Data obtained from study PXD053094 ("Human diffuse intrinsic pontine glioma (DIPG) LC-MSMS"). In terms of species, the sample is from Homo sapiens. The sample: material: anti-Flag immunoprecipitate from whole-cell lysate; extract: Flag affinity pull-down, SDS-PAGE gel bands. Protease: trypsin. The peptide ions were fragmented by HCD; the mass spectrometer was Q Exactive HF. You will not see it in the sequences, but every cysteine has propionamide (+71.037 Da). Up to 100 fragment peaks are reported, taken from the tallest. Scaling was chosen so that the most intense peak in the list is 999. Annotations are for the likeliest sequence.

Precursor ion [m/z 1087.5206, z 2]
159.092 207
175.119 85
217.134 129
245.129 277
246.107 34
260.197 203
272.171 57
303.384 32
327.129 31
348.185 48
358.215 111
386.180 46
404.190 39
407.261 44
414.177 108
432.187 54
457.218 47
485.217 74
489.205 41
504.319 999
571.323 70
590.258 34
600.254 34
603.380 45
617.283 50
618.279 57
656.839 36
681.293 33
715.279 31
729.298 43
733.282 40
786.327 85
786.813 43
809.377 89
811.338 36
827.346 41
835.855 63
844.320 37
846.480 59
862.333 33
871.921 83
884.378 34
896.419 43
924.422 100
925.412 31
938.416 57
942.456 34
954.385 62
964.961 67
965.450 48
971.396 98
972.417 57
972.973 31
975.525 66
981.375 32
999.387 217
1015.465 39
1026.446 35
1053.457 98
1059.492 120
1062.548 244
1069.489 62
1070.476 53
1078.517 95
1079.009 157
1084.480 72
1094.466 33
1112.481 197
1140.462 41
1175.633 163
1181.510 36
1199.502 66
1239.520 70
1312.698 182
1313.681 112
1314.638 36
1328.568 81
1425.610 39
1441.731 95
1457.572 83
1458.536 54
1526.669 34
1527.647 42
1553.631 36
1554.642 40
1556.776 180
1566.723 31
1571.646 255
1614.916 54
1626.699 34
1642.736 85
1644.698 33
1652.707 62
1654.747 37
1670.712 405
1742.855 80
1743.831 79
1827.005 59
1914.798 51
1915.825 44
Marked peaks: y(2) 260.197, y(3) 407.261, y(4) 504.319, y(5) 603.380, y(7) 846.480, y(8) 975.525, y(9) 1062.548, y(10) 1175.633, y(11) 1312.698, y(11)++ 656.839, y(12) 1441.731, y(13) 1556.776, y(14) 1742.855, y(14)++ 871.921, y(15)++ 964.961, b(3) 246.107, b(4) 432.187, b(5) 618.279, b(6) 733.282, b(7) 862.333, b(8) 999.387, b(9) 1112.481, b(10) 1199.502, b(10)++ 600.254, b(11) 1328.568, b(12) 1457.572, b(12)++ 729.298, b(13) 1571.646, b(13)++ 786.327, b(14) 1670.712, b(14)++ 835.855, b(15)++ 884.378, b(16) 1914.798, b(4)-H2O 414.177, b(6)-H2O 715.279, b(7)-H2O 844.320, b(8)-H2O 981.375, b(9)-H2O 1094.466, b(10)-H2O 1181.510, b(13)-H2O 1553.631, b(13)-NH3 1554.642, b(14)-H2O 1652.707, b(14)-NH3++ 827.346, a(4) 404.190, a(8) 971.396, a(9) 1084.480, p-H2O++ 1078.517, p-NH3++ 1079.009, internal-PF-CO 217.134, internal-PF 245.129, internal-PFI 358.215, immonium W 159.092
Putative peptide: SGTWWDEHLSEENVPFIK [secure]
Elemental formula: C100H140N24O31 | Explained intensity: 70% | Cleavages seen: 14 of 17 | Species: Homo sapiens | Precursor neutral mass: 2173.027 Da | Residues the ladder does not order: S1-T3, I17-K18